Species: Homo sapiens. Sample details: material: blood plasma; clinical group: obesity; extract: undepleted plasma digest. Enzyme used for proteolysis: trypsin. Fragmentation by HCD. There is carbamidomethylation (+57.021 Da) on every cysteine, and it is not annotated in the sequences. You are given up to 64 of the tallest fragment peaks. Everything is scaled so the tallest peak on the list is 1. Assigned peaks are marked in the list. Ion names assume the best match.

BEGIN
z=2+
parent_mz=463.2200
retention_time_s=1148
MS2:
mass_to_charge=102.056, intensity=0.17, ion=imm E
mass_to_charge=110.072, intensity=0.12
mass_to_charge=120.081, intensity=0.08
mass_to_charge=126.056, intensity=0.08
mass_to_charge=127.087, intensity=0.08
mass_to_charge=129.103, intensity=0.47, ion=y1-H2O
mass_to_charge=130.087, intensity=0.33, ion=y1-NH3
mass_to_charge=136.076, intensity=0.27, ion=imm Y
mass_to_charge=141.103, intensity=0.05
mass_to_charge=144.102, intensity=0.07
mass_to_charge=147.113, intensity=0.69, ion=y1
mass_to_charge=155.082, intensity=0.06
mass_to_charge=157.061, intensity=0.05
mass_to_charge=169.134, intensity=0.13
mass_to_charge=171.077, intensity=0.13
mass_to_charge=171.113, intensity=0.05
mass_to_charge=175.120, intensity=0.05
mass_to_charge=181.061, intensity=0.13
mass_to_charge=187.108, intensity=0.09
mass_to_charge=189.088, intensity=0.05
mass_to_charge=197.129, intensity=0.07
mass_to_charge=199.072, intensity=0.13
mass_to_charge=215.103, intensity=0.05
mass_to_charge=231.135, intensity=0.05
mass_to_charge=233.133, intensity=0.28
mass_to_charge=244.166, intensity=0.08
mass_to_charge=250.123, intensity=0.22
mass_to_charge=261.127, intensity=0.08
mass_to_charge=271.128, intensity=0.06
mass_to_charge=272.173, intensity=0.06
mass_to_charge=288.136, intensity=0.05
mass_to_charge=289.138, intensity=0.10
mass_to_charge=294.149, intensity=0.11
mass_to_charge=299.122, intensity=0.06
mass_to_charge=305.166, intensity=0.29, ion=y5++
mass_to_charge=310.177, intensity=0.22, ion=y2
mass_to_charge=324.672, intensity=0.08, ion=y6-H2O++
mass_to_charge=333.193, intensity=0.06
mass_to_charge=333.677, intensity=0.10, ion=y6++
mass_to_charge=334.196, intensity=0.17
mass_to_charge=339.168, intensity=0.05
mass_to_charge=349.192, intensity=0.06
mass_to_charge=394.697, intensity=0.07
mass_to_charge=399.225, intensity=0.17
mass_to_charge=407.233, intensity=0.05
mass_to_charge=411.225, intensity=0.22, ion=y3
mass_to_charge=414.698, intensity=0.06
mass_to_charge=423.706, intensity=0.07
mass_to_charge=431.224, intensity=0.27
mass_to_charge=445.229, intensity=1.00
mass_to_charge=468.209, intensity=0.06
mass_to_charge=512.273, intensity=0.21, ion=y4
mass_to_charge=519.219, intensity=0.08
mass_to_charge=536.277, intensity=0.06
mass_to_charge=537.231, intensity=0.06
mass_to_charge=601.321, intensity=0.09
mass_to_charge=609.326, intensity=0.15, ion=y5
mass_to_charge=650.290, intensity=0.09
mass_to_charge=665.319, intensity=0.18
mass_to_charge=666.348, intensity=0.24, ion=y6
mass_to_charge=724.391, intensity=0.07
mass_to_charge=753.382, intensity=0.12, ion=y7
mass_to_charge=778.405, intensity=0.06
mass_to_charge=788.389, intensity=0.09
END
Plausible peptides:
* [+43.0058]-ESGPTTYK	99%
Monoisotopic mass: 924.4189 Da; Precursor error: +7.1 ppm; Explained intensity: 39%; Bonds covered: 7 of 7; Order not fixed by the main ion series: none